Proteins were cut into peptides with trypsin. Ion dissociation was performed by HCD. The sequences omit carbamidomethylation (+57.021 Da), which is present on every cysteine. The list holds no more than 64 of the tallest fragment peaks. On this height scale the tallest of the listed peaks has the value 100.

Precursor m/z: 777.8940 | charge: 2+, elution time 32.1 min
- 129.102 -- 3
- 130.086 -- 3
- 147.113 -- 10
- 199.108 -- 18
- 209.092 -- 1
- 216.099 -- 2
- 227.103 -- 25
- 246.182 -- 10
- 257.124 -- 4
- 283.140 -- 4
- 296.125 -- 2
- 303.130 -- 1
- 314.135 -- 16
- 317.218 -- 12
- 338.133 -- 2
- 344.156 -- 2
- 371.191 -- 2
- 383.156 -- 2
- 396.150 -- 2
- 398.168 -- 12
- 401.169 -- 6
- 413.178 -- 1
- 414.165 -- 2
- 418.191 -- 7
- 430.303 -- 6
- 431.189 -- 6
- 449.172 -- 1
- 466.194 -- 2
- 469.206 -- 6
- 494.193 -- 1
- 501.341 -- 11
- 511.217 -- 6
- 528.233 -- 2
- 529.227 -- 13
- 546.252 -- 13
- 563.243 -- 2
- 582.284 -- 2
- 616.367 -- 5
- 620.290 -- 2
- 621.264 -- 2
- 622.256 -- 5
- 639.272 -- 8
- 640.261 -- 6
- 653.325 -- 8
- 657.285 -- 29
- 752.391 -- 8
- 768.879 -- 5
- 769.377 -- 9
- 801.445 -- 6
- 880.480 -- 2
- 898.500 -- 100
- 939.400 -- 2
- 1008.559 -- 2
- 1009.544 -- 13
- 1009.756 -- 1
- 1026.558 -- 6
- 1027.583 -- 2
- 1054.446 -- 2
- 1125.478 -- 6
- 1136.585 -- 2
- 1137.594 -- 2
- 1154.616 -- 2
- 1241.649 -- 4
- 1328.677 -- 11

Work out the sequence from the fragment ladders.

Taking the precursor at m/z 777.8940 with its charge of 2+, we get a neutral mass of 1553.773 Da.

Series: y; read from: C-terminus; start: water plus a proton (19.018):
y1 147.113: +128.095 = K
y2 246.182: +99.069 = V
y3 317.218: +71.036 = A
y4 430.303: +113.085 = L/I
y5 501.341: +71.038 = A
y6 616.367: +115.026 = D
y8 801.445: +185.078 = a gap, perhaps A + N, or G + Q
y9 898.500: +97.055 = P
y10 1026.558: +128.058 = Q
y11 1154.616: +128.058 = Q
y12 1241.649: +87.033 = S
y13 1328.677: +87.028 = S
Delta mass, final y ion to intact peptide (MH+): 226.10 = a gap, perhaps E + P

b ladder, read from the N-terminal end, beginning with a proton (1.007):
b2 227.103: +226.096 = a gap, perhaps E + P
b3 314.135: +87.032 = S
b4 401.169: +87.034 = S
b5 529.227: +128.058 = Q
b6 657.285: +128.058 = Q
b? 1054.446: +397.161 = a gap that this step does not resolve
b? 1125.478: +71.032 = A

From these steps alone: {226.096}SSQQP{185.078}DALAVK. L = Leu or Ile.

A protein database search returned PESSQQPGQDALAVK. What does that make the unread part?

PE weighs 226.095, for the gap of 226.096.
GQ weighs 185.080, for the gap of 185.078.
The whole peptide comes to 1553.769 Da, against 1553.773 measured.

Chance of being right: 99%
Fragment annotation: y1-H2O at 129.102, y1-NH3 at 130.086, y1 at 147.113, a2 at 199.108, b2-H2O at 209.092, int SQ at 216.099, b2 at 227.103, y2 at 246.182, int QQ at 257.124, int QPG at 283.140, b3-H2O at 296.125, int SSQ at 303.130, b3 at 314.135, y3 at 317.218, int SQQ at 344.156, int DALA at 371.191, b4-H2O at 383.156, int PGQD at 398.168, b4 at 401.169, y4 at 430.303, int SSQQ at 431.189, int PGQDA at 469.206, y5 at 501.341, b5-H2O at 511.217, b5 at 529.227, y6 at 616.367, b6-H2O at 639.272, b6-NH3 at 640.261, b6 at 657.285, parent-NH3²⁺ at 769.377, y8 at 801.445, y9 at 898.500, y10 at 1026.558, b10 at 1054.446, b11 at 1125.478, y11-NH3 at 1137.594, y11 at 1154.616, y12 at 1241.649, y13 at 1328.677